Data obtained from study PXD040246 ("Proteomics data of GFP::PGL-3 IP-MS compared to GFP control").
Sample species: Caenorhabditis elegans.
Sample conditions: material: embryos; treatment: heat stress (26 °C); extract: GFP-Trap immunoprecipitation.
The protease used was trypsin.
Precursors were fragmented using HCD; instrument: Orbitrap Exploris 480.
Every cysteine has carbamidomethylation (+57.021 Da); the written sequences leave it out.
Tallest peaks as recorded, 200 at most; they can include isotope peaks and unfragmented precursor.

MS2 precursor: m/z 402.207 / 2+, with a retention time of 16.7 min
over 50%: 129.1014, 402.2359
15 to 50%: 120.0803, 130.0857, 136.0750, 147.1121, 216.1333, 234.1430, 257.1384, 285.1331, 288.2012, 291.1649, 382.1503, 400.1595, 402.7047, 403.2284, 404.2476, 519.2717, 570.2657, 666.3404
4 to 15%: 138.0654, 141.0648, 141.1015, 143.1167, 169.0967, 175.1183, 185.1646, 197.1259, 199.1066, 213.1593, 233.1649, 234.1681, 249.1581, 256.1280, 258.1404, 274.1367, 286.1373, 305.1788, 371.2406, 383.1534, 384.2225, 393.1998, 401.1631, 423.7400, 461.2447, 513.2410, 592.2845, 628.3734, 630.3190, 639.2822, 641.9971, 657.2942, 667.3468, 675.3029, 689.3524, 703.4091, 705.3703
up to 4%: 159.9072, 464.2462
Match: HFDLGSK (0.99)
PTMs: none | Theoretical neutral mass: 802.3974 Da | Explained intensity: 53% | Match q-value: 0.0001 | Residues whose order the peaks leave open: none
Peaks accounted for: y1-H2O 129.1014, y2 234.1430, y6 666.3404, y1 147.1121, y1-NH3 130.0857, a2 257.1384, y4 404.2476, b3 400.1595, b2 285.1331, y2-H2O 216.1333, F immonium 120.0803, y5 519.2717, b3-H2O 382.1503, b5 570.2657, y3 291.1649, y6 isotope 667.3468, b4 513.2410, int. DLG 286.1373, b6 657.2942, prec-H2O 2+ 393.1998, a2 isotope 258.1404, b6-H2O 639.2822, b3-H2O isotope 383.1534, y3-NH3 274.1367, b3 isotope 401.1631